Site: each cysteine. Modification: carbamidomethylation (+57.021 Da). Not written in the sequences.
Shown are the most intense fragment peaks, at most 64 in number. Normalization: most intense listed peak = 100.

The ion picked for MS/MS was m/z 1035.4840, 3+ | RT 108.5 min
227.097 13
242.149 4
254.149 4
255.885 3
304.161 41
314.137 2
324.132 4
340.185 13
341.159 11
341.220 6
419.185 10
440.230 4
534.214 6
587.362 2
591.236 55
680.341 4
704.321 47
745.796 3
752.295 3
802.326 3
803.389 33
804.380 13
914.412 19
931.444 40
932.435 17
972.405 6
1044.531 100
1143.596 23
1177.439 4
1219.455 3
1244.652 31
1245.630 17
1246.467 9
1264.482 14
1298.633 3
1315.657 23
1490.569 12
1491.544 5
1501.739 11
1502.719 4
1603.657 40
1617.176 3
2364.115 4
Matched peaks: 304.161 = y2 | 419.185 = y3 | 534.214 = y4 | 591.236 = y5 | 704.321 = y6 | 803.389 = y7 | 931.444 = y8 | 1044.531 = y9 | 1143.596 = y10 | 1244.652 = y11 | 1501.739 = y13 | 1177.439 = b11 | 1264.482 = b12 | 1490.569 = b14 | 745.796 = b14++ | 1603.657 = b15 | 802.326 = b15++ | 914.412 = y8-NH3 | 1298.633 = y12-NH3 | 1246.467 = b12-H2O | 972.405 = b18-H2O++ | 242.149 = internal-LQ | 340.185 = internal-PEI | 341.220 = internal-VLQ
Candidate peptides: {"GDVSM[+15.9949]GDNHTFSPEIWATVLQVIGDDER": "99%"}
Modifications: oxidation on M5
Formula: C133H202N36O48S
Calculated monoisotopic mass: 3103.4193 Da
Error: +3.5 ppm
Cleavages seen: 14 of 27
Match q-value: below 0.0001
Taxon: Sordaria macrospora

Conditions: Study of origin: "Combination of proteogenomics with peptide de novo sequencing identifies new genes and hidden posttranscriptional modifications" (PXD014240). The material is from Sordaria macrospora. Conditions of this sample: strain: R19027 (wild type); genotype: wild type; genome: PRJNA391581; material: mycelium; time: 7 days; medium: BMM liquid medium; method: trypsin digestion, pH 8. Protease used: trypsin.